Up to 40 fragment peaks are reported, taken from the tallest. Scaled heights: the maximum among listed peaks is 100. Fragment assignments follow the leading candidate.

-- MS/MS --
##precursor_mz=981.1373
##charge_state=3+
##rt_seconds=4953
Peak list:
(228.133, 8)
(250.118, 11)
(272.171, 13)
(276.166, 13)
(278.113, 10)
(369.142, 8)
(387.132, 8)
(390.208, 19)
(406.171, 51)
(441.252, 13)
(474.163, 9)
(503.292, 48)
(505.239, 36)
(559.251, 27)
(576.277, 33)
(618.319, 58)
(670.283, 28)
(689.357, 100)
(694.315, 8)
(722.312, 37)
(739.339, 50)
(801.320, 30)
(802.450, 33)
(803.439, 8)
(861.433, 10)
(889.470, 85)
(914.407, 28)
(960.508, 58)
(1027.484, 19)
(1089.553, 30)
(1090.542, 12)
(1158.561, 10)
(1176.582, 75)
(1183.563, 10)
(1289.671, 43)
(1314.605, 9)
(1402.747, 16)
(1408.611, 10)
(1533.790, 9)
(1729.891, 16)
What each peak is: 689.36 y6, 889.47 y8, 1176.58 y11, 618.32 y5, 960.51 y9, 406.17 b3, 739.34 b6, 503.29 y4, 1289.67 y12, 722.31 b6-17, 505.24 b4, 576.28 b5, 1089.55 y10, 670.28 internal PDC(+71.04)SPV, 559.25 b5-17, 390.21 y3, 1402.75 y13, 276.17 y2, 441.25 internal PVMI, 250.12 a2, 278.11 b2, 1408.61 b12, 1183.56 y21^2, 474.16 internal PDC(+71.04)S, 1533.79 y14, 228.13 internal QV, 387.13 internal PDC(+71.04)
Candidate peptides:
1. NYQVAYPDC(+71.04)SPVMILSEASLADLNTR - near certain
PTMs: propionamide on C9 | Mass error: -3.3 ppm | Bonds covered: 17 of 25 | Protein: Mitochondrial amidoxime reducing component 2 (MTARC2, Q1LZH1) | Protein's organism: Bos taurus

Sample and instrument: Source organism: Bos taurus. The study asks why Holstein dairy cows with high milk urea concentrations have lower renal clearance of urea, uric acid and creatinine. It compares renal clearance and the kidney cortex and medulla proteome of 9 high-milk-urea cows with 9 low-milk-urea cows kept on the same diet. Experimental condition: strain: German Holstein; material: kidney cortex and medulla; medium: total mixed ration, 15% crude protein. The peptides result from digestion with trypsin. Instrument = Q Exactive HF.